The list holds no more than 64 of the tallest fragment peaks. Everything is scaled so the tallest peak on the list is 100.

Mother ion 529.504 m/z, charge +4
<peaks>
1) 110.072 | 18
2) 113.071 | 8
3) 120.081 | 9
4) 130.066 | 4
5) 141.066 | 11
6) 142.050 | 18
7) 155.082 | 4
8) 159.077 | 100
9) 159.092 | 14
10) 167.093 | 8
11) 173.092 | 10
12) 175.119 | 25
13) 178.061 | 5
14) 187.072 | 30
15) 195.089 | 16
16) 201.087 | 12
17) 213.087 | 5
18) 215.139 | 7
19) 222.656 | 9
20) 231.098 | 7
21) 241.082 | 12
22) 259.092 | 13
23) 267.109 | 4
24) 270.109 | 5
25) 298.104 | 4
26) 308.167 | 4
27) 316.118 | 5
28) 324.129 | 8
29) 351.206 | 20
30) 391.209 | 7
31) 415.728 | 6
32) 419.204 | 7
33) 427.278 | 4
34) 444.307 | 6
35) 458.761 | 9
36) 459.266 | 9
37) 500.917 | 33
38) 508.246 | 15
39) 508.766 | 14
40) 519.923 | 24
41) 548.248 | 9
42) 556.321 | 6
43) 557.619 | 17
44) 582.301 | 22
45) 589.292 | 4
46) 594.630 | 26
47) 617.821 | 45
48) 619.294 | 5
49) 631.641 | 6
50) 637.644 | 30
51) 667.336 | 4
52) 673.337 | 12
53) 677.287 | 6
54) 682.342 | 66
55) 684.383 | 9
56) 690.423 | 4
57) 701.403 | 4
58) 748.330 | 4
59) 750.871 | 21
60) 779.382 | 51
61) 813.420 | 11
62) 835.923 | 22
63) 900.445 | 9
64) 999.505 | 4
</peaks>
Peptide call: N(+0.98)AEELGHEAFWEQELRR 0.99
PTMs: deamidation on N1 | Chemical formula: C92H135N27O31 | Calculated mass: 2113.9817 Da | From protein: Ras association domain-containing protein 7 (RASSF7, Q02833) | Location: 165-181 | Protein's organism: Homo sapiens | Precursor neutral mass: 2113.987 Da | Order taken from the database: N1-A2, Q13-E14, L15-R16
Ions assigned: [(110.07, "immonium H"), (120.08, "immonium F"), (159.08, "a2"), (159.09, "immonium W"), (167.09, "int. GH-CO"), (173.09, "int. AE-CO"), (175.12, "y1"), (187.07, "b2"), (195.09, "int. GH"), (201.09, "int. AE"), (222.66, "y3++"), (231.10, "int. EE-CO"), (241.08, "int. EE-H2O"), (259.09, "int. EE"), (267.11, "int. HE"), (298.10, "b3-H2O"), (316.12, "b3"), (324.13, "int. GHE"), (351.21, "y5++"), (415.73, "y6++"), (427.28, "y3-NH3"), (444.31, "y3"), (500.92, "y11+++"), (508.77, "y7++"), (519.92, "y12+++"), (556.32, "y4-NH3"), (557.62, "y13+++"), (582.30, "y8++"), (617.82, "y9++"), (673.34, "y10-H2O++"), (682.34, "y10++"), (684.38, "y5-NH3"), (701.40, "y5"), (750.87, "y11++"), (779.38, "y12++"), (813.42, "y6-NH3"), (835.92, "y13++"), (900.45, "y14++"), (999.51, "y7-NH3")]

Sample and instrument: The sample derives from Homo sapiens. The digest was prepared with trypsin. The technique used to fragment the peptides was HCD.